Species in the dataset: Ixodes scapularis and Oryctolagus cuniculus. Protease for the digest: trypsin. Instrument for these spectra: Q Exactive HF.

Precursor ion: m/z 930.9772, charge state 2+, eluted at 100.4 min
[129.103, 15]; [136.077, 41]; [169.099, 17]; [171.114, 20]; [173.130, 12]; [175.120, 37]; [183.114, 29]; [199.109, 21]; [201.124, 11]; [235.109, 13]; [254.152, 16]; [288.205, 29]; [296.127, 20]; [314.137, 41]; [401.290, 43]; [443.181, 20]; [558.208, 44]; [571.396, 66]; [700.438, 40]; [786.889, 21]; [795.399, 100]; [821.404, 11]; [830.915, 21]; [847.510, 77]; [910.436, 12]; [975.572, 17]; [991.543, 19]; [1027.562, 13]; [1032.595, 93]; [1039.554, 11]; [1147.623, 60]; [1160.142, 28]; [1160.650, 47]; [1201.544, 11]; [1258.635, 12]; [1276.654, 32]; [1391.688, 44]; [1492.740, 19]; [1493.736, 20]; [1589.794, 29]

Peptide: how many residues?
Number of residues: 17.

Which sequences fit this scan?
{"LSAPTDEDGQFEGLLLR": "high"}

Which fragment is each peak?
795.399 (y14++); 1032.595 (y9+); 847.510 (y7+); 571.396 (y5+); 1147.623 (y10+); 1391.688 (y12+); 558.208 (internal-PTDED); 401.290 (y3+); 314.137 (internal-PTD); 700.438 (y6+); 175.120 (y1+); 1276.654 (y11+); 288.205 (y2+); 183.114 (b2-H2O+); 1589.794 (y14+); 830.915 (y15++); 786.889 (y14-NH3++); 199.109 (internal-PT); 443.181 (internal-PTDE); 1493.736 (y13+ M+1); 296.127 (internal-PTD-H2O); 171.114 (internal-GL); 1492.740 (y13+); 975.572 (y8+); 169.099 (internal-AP); 254.152 (b3-H2O+); 173.130 (a2+); 201.124 (b2+)

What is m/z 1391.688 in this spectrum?
The ion observed at m/z 1391.688 is y12+. It represents the last 12 residues (DEDGQFEGLLLR), charge 1+.

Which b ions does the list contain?
b2.